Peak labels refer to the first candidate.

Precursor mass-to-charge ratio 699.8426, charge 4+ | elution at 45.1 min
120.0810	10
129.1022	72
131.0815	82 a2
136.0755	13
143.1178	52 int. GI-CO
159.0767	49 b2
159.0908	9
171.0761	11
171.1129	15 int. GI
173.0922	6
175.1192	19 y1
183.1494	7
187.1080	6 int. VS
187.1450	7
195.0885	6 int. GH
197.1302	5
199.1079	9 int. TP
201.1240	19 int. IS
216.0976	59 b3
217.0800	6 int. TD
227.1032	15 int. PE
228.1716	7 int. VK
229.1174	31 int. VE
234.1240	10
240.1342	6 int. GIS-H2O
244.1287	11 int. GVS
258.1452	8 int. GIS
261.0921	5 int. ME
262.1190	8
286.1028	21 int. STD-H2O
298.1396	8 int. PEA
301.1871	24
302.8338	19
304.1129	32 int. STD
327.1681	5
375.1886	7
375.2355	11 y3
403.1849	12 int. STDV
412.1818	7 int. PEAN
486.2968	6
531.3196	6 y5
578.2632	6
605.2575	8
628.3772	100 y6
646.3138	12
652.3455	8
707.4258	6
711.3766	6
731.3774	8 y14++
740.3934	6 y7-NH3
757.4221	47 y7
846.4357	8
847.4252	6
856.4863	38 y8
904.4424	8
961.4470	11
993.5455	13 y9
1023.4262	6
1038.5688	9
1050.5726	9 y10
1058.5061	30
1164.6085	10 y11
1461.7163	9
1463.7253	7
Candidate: SAGISTDVKMEDTPEANGHVEPGVSLR (0.90)
Chemical formula: C116H190N34O44S
Precursor error: +0.6 ppm
Matched intensity: 67%
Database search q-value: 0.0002
Order not fixed by the main ion series: S1-A2, I4-T13, P14-A16, G23-V24, S25-L26

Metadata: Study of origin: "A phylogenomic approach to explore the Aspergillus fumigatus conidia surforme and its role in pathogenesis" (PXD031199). Sample details: material: conidial surface peptides (trypsin shaving); medium: potato dextrose agar. Cleavage enzyme: trypsin. Analysis was carried out on Q Exactive HF.